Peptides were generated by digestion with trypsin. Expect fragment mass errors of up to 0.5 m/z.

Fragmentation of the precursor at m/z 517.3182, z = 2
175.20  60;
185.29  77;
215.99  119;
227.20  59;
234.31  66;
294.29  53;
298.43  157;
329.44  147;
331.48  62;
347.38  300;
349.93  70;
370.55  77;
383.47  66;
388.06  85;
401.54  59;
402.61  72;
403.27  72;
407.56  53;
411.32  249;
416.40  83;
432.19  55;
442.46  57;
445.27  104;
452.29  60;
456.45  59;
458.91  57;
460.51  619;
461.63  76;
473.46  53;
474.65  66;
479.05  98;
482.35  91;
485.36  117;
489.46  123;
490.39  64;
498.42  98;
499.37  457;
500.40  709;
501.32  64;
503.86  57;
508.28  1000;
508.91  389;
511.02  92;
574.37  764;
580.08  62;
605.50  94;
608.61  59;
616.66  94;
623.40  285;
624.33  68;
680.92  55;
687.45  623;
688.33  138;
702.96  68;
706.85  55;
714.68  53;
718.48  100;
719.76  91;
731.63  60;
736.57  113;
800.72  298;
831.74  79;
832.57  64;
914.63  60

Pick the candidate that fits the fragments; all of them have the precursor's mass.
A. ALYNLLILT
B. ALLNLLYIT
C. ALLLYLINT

Answer C: ALLLYLINT. Looking at matched b and y ions, we get 4 for A, 5 for B and 12 for C.

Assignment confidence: 99%
Peak assignments: {"185.29": "b2", "234.31": "y2", "298.43": "b3", "329.44": "y3-18", "347.38": "y3", "383.47": "a4", "411.32": "b4", "442.46": "y4-18", "460.51": "y4", "461.63": "y4 isotope", "508.28": "prec-18(2+)", "574.37": "b5", "605.50": "y5-18", "623.40": "y5", "624.33": "y5 isotope", "687.45": "b6", "688.33": "b6 isotope", "718.48": "y6-18", "736.57": "y6", "800.72": "b7", "831.74": "y7-18", "914.63": "b8"}